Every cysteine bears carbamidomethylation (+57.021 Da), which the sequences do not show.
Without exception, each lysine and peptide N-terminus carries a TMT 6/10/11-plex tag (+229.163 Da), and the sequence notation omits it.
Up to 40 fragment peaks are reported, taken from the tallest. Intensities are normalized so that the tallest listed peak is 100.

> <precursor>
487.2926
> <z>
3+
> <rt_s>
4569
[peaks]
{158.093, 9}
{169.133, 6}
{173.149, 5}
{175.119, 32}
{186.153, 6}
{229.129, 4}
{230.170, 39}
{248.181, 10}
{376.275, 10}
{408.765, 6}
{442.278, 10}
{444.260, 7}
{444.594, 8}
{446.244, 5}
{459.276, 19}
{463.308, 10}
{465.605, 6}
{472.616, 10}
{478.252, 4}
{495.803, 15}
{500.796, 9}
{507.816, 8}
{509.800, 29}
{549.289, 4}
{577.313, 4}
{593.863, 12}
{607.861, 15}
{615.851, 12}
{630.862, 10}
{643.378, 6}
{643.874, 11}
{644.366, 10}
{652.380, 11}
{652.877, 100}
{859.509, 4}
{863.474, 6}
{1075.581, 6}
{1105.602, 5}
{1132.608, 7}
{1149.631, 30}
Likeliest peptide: SEGGKTPVAR
Match probability: 99%
PTMs: only the fixed ones; Calculated monoisotopic mass: 1458.8560 Da; Intensity explained: 36%; From protein: Inhibitor of nuclear factor kappa-B kinase-interacting protein (IKBIP, Q70UQ0); Position in protein: 24-33; Protein's organism: Homo sapiens
Peak identities: 158.09 (y1-NH3) | 175.12 (y1) | 229.13 (y2-NH3) | 230.17 (tag ion) | 442.28 (y4) | 446.24 (b2) | 459.28 (b5++) | 500.80 (b6-H2O++) | 507.82 (y8++) | 509.80 (b6++) | 607.86 (b8++) | 643.38 (b9++)

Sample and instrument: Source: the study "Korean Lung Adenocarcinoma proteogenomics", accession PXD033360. Species sampled: Homo sapiens. Sample details: material: lung tissue; clinical group: never-smoker lung adenocarcinoma without EGFR or ALK alteration; extract: tryptic peptides, high-pH reversed-phase fraction, global proteome; fraction: 16. The sample was digested using trypsin. Recorded with HCD fragmentation (instrument: Q Exactive).